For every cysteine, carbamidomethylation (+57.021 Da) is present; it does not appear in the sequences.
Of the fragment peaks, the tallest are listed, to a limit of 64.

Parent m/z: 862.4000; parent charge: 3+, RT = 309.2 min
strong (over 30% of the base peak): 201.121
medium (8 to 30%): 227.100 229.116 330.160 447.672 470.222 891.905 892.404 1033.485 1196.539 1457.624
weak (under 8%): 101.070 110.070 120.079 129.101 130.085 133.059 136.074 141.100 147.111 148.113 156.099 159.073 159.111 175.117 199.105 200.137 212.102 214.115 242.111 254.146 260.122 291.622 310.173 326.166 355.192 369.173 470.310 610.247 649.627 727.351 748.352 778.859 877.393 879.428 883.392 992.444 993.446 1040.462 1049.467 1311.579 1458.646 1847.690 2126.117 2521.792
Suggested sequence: DITGTLSNPEVFN[+0.9840]YGVETHEAYK (0.95)
Elemental formula: C115H169N27O41; Error: -7.3 ppm; Intensity explained: 70%; Protein match: Ribosyldihydronicotinamide dehydrogenase [quinone] (NQO2, P16083); Residues: 55-77; Precursor neutral mass: 2584.178 Da
Assignments: [(147.111, "y1"), (310.173, "y2"), (748.352, "y6"), (877.393, "y7"), (1033.485, "y9"), (1196.539, "y10"), (1311.579, "y11"), (1458.646, "y12"), (892.404, "y15++"), (1049.467, "y18++"), (229.116, "b2"), (330.160, "b3"), (129.101, "y1-H2O"), (130.085, "y1-NH3"), (883.392, "y15-H2O++"), (1040.462, "y18-H2O++"), (369.173, "b4-H2O"), (470.222, "b5-H2O"), (201.121, "a2"), (159.073, "int TG"), (199.105, "int PE-CO"), (212.102, "int NP"), (227.100, "int PE"), (242.111, "int TGT-H2O"), (260.122, "int TGT"), (326.166, "int PEV"), (110.070, "imm. H"), (120.079, "imm. F"), (136.074, "imm. Y")]

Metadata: Sampled organism(s): Homo sapiens. Sample conditions: extract: multidrug inhibitor bead kinase enrichment; method: 2 m monolithic silica-C18 column, Q Exactive. Proteins were cut into peptides with trypsin. The data were collected using HCD fragmentation.